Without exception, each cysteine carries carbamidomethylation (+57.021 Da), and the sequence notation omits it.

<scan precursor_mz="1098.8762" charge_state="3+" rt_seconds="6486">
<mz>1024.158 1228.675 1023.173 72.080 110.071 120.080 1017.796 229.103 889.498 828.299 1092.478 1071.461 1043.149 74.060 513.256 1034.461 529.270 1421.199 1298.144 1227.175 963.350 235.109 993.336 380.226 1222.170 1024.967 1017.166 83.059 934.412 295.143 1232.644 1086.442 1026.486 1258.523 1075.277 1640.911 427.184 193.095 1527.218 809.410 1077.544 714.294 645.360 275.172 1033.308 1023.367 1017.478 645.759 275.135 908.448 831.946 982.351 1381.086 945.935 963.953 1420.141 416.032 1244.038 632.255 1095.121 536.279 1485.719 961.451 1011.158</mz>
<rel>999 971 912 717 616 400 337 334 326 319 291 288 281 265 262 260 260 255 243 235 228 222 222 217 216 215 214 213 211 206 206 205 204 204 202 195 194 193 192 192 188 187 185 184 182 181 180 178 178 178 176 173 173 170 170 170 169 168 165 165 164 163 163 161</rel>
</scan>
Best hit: AGVPMEDMEFIQFHPTTLPSTGVLITEGVR and a sodium ion in place of a proton (+21.982 Da), position not fixed by the fragments - about even
Neutral mass: 3293.607 Da
Peak assignments:
1228.675 y12
1640.911 y16
889.498 y17++
1232.644 y22++
1298.144 y23++
1485.719 y26++
982.351 b9
1024.967 b18-H2O++
536.279 internal FIQF
72.080 immonium V
74.060 immonium T
110.071 immonium H
120.080 immonium F

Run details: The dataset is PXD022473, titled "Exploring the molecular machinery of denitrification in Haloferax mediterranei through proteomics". Organism of origin: Haloferax mediterranei ATCC 33500. Recorded for this sample: strain: R-4 (ATCC 33500); material: membrane fraction (detergent micelles); genotype: wild type; treatment: anaerobic with 50 mM nitrate (denitrifying); time: 6 days anaerobic incubation; medium: 20% salt water with 0.5% yeast extract; extract: Triton X-100 solubilised membrane proteins; method: reversed-phase peptide LC, positive ESI QTOF, Auto MS/MS. Protein cleavage by trypsin. How were the ions fragmented? By CID.